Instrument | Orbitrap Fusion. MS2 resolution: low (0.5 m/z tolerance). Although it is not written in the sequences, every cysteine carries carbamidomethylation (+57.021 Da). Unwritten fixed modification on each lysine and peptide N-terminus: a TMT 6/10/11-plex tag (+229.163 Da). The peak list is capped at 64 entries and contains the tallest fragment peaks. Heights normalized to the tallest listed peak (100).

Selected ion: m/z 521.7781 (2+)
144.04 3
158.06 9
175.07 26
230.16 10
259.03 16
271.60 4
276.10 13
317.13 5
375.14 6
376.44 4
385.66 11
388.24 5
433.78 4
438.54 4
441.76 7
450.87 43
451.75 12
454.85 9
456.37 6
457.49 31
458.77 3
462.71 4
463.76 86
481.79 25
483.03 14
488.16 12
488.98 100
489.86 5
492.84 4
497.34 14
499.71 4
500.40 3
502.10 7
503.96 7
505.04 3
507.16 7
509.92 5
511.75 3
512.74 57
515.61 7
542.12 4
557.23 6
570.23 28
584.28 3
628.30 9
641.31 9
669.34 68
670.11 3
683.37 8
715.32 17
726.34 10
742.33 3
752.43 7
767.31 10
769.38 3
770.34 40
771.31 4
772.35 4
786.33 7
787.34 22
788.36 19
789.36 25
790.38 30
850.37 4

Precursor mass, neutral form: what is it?
From (m/z − 1.00728) × 2 we get 1041.542 Da.

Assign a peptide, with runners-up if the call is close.
SAS(+79.97)LVTR, confident, 99%

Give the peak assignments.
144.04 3 none
158.06 9 y1-NH3+
175.07 26 y1+
230.16 10 none
259.03 16 y2-NH3+
271.60 4 none
276.10 13 y2+
317.13 5 b1+
375.14 6 y3+
376.44 4 none
385.66 11 none
388.24 5 b2+
433.78 4 none
438.54 4 none
441.76 7 none
450.87 43 none
451.75 12 none
454.85 9 none
456.37 6 none
457.49 31 none
458.77 3 none
462.71 4 none
463.76 86 none
481.79 25 none
483.03 14 none
488.16 12 y4+
488.98 100 none
489.86 5 none
492.84 4 none
497.34 14 none
499.71 4 none
500.40 3 none
502.10 7 none
503.96 7 none
505.04 3 none
507.16 7 none
509.92 5 none
511.75 3 none
512.74 57 precursor-H2O++
515.61 7 none
542.12 4 none
557.23 6 y5-H3PO4+
570.23 28 b4-H3PO4+
584.28 3 none
628.30 9 y6-H3PO4+
641.31 9 none
669.34 68 b5-H3PO4+
670.11 3 none
683.37 8 none
715.32 17 none
726.34 10 y6+
742.33 3 none
752.43 7 none
767.31 10 b5+
769.38 3 none
770.34 40 b6-H3PO4+
771.31 4 b6-H3PO4+ M+1
772.35 4 none
786.33 7 none
787.34 22 none
788.36 19 none
789.36 25 none
790.38 30 none
850.37 4 b6-H2O+

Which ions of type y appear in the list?
y1, y2, y3, y4 and y6.

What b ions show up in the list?
b1, b2 and b5.